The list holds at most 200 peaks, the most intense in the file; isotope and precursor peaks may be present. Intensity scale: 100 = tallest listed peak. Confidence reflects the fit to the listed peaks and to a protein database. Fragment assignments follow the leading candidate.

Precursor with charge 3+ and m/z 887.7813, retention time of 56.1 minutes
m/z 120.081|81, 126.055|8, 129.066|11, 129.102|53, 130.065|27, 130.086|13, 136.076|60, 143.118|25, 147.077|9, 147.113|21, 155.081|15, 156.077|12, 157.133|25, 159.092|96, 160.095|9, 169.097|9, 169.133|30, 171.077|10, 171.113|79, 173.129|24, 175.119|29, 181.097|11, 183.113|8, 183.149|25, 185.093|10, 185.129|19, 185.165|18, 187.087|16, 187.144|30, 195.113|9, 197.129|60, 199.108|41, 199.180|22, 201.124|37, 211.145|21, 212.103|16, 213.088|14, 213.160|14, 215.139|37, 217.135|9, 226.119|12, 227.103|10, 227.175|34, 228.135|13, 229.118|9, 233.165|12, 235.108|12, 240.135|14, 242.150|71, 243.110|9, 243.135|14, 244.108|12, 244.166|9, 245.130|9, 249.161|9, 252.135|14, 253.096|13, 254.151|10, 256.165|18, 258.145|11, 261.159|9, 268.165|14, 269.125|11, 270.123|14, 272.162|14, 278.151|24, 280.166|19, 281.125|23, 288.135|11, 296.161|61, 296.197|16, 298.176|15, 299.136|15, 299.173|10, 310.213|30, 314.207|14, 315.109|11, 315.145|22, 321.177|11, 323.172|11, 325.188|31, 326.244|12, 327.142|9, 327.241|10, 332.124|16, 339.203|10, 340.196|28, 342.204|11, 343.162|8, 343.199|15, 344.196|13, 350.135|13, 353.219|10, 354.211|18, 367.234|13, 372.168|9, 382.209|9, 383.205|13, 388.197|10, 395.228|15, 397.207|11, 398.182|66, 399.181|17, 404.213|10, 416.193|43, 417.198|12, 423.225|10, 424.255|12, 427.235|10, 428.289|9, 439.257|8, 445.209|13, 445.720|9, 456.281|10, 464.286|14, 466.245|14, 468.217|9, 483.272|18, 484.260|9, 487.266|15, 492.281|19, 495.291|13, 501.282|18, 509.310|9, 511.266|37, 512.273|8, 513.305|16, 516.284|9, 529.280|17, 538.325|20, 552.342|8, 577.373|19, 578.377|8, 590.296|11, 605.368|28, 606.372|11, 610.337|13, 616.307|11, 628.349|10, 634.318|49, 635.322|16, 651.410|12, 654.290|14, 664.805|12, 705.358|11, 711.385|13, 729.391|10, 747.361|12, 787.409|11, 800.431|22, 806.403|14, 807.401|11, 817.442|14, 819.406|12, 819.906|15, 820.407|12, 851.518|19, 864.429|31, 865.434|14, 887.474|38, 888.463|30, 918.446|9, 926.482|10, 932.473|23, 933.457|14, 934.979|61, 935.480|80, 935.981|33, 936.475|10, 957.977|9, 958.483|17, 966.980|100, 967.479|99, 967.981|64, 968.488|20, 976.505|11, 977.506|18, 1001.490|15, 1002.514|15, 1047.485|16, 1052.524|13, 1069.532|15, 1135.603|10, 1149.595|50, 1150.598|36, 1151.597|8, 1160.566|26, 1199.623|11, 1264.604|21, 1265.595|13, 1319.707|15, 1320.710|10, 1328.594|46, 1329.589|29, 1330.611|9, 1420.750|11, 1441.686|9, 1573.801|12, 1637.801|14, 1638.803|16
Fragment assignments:
147.113: y1
321.177: y3
468.217: y4
654.290: y5
864.429: y7
1001.490: y8
1328.594: y11
664.805: y11²⁺
1441.686: y12
1637.801: y14
819.406: y14²⁺
918.446: y16²⁺
966.980: y17²⁺
129.066: b2
315.145: b3
416.193: b4
529.280: b5
628.349: b6
729.391: b7
129.102: y1-H2O
130.086: y1-NH3
404.213: y4-CH4SO
590.296: y5-CH4SO
800.431: y7-CH4SO
1264.604: y11-CH4SO
1573.801: y14-CH4SO
787.409: y14-CH4SO²⁺
934.979: y17-CH4SO²⁺
957.977: y17-H2O²⁺
398.182: b4-H2O
511.266: b5-H2O
610.337: b6-H2O
711.385: b7-H2O
388.197: a4
501.282: a5
278.151: internal TPP-H2O
280.166: internal VTP-H2O
296.161: internal TPP
296.197: internal TIV-H2O
298.176: internal VTP
310.213: internal PVI
314.207: internal TIV
395.228: internal VTPP
397.207: internal TPPT
492.281: internal PPTPV
605.368: internal PPTPVI
159.092: immonium W
160.095: immonium W iso1
417.198: b4 iso1
512.273: b5-H2O iso1
606.372: internal PPTPVI iso1
819.906: y14²⁺ iso1
820.407: y14²⁺ iso2
865.434: y7 iso1
935.480: y17-CH4SO²⁺ iso1
935.981: y17-CH4SO²⁺ iso2
936.475: y17-CH4SO²⁺ iso3
958.483: y17-H2O²⁺ iso1
967.479: y17²⁺ iso1
967.981: y17²⁺ iso2
968.488: y17²⁺ iso3
1329.589: y11 iso1
1638.803: y14 iso1
Leading candidate: AGWTIVTPPTPVIPDDHPLWM[Oxidation]SSK
Conf.: fairly confident, 90%
Runners-up: none in contention
PTMs: oxidation on M21; Formula: C123H185N29O35S; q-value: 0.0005; Taxon: Mus musculus; Measured neutral mass: 2660.322 Da

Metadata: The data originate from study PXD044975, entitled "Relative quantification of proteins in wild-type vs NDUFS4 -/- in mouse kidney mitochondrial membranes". Species: Mus musculus. Protease for the digest: trypsin. Run on Q Exactive HF, fragmented with HCD.